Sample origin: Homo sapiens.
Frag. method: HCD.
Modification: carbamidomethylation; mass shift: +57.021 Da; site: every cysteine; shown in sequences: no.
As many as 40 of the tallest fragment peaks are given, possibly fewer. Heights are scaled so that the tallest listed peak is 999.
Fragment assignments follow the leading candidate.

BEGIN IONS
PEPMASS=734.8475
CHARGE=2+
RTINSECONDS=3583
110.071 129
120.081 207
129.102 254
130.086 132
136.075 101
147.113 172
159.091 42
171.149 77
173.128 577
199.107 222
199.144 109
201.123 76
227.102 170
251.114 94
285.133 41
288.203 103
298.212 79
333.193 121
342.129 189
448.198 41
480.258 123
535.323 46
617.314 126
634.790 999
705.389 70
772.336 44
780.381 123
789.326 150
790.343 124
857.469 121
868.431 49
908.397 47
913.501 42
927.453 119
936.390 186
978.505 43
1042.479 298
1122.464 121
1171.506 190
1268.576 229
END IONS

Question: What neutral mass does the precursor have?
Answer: 1467.680 Da = 2 × (m/z − 1.00728).

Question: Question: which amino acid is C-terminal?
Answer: Lysine, symbol K.

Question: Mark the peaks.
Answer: 147.113 y1 +K, 333.193 y2 +W, 480.258 y3 +F, 617.314 y4 +H, 780.381 y5 +Y, 927.453 y6 +F, 1042.479 y7 +D, 1171.506 y8 +E, 1268.576 y9 +P, 634.790 y9^2, 201.123 b2 +SL, 129.102 y1-H2O, 130.086 y1-NH3, 173.128 a2, 199.107 int(PE-CO), 227.102 int(PE), 285.133 int(HF), 342.129 int(PED), 448.198 int(FYH), 110.071 immonium H, 120.081 immonium F, 136.075 immonium Y, 159.091 immonium W

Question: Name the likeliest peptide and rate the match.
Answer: SLPEDFYHFWK, near certain

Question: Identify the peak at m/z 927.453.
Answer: The peak at m/z 927.453 belongs to y6, i.e. the last 6 residues (FYHFWK), charge 1+.